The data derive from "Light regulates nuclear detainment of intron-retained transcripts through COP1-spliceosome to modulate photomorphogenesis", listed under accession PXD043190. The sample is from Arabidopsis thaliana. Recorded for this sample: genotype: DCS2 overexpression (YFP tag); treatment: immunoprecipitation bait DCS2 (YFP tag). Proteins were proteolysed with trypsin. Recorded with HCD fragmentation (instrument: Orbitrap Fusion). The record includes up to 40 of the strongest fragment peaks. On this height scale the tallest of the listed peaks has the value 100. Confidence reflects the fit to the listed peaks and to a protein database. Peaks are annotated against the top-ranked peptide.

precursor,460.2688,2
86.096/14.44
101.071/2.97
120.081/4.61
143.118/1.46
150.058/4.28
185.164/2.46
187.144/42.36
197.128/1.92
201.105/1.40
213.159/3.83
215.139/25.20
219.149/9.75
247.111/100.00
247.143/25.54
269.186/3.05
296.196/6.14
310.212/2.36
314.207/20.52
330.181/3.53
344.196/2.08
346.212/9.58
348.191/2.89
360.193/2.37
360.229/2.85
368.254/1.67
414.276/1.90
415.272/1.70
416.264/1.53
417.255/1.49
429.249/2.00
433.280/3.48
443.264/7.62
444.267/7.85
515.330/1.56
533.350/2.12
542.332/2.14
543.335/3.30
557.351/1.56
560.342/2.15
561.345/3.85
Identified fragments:
mz,ion
150.058,y1
247.111,y2
360.193,y3
215.139,b2
314.207,b3
560.342,b5
197.128,b2-H2O
296.196,b3-H2O
443.264,b4-H2O
542.332,b5-H2O
187.144,a2
185.164,internal LV-CO
213.159,internal LV
219.149,internal VF-CO
247.143,internal VF
310.212,internal VLP
346.212,internal VFV
360.229,internal LVF
86.096,immonium L/I
120.081,immonium F
Plausible peptides:
1. TLVFVLPM	98%
Modified residues: none
Elemental formula: C45H74N8O10S
Precursor error: -2.0 ppm
Intensity explained: 85%
Backbone bonds with an ion: 5 of 7
Measured neutral mass: 918.523 Da
Termini: one end was not made by the enzyme